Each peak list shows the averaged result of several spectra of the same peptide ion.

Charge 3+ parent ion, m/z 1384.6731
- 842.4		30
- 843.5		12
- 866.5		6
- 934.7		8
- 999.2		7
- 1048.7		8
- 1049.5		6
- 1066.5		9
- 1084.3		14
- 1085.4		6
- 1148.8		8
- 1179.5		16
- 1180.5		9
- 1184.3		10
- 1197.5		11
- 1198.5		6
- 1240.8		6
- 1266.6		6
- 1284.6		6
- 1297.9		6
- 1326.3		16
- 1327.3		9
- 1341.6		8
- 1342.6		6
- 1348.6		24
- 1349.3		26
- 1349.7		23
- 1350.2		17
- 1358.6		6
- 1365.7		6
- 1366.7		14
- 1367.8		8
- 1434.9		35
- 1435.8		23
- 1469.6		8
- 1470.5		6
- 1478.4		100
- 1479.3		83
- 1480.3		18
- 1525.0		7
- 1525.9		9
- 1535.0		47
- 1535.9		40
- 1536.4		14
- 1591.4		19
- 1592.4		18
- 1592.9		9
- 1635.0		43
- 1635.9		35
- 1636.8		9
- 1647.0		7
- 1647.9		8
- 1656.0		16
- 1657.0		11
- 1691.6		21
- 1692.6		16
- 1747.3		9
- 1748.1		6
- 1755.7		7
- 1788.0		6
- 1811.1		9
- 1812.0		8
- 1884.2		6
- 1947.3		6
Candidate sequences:
1) GSLGAEQQLSLISGC[Carbamidomethyl]GNLAEAVEGAMHIQEC[Carbamidomethyl]VPENLELK [99%]
Bond coverage: 18 of 38 | Order taken from the database: G1-A5, E6-Q7, G14-C15, E20-A21, G24-I28, Q29-V32, P33-K39
Fragment ions:
- 842.4		30 [y7]
- 843.5		12 [y7 M+1]
- 866.5		6 [b9-H2O]
- 934.7		8 [y16^2]
- 999.2		7 [y17^2]
- 1048.7		8 [y18^2]
- 1049.5		6 [n/a]
- 1066.5		9 [b11-H2O]
- 1084.3		14 [n/a]
- 1085.4		6 [n/a]
- 1148.8		8 [y20^2]
- 1179.5		16 [b12-H2O]
- 1180.5		9 [b12-H2O M+1]
- 1184.3		10 [y21^2]
- 1197.5		11 [b12]
- 1198.5		6 [b12 M+1]
- 1240.8		6 [y22^2]
- 1266.6		6 [b13-H2O]
- 1284.6		6 [b13]
- 1297.9		6 [y23^2]
- 1326.3		16 [y24^2]
- 1327.3		9 [n/a]
- 1341.6		8 [n/a]
- 1342.6		6 [n/a]
- 1348.6		24 [n/a]
- 1349.3		26 [n/a]
- 1349.7		23 [n/a]
- 1350.2		17 [n/a]
- 1358.6		6 [y11]
- 1365.7		6 [n/a]
- 1366.7		14 [n/a]
- 1367.8		8 [n/a]
- 1434.9		35 [y26^2]
- 1435.8		23 [n/a]
- 1469.6		8 [n/a]
- 1470.5		6 [n/a]
- 1478.4		100 [y27^2]
- 1479.3		83 [n/a]
- 1480.3		18 [n/a]
- 1525.0		7 [n/a]
- 1525.9		9 [n/a]
- 1535.0		47 [y28^2]
- 1535.9		40 [n/a]
- 1536.4		14 [n/a]
- 1591.4		19 [y29^2]
- 1592.4		18 [n/a]
- 1592.9		9 [n/a]
- 1635.0		43 [y30^2]
- 1635.9		35 [n/a]
- 1636.8		9 [n/a]
- 1647.0		7 [b32-H2O^2]
- 1647.9		8 [n/a]
- 1656.0		16 [b32^2]
- 1657.0		11 [n/a]
- 1691.6		21 [y31^2]
- 1692.6		16 [n/a]
- 1747.3		9 [n/a]
- 1748.1		6 [n/a]
- 1755.7		7 [y32^2]
- 1788.0		6 [n/a]
- 1811.1		9 [n/a]
- 1812.0		8 [n/a]
- 1884.2		6 [y34^2]
- 1947.3		6 [n/a]

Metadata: Species: Rattus norvegicus. Precursors were fragmented using CID. Expect fragment mass errors of up to 0.5 m/z.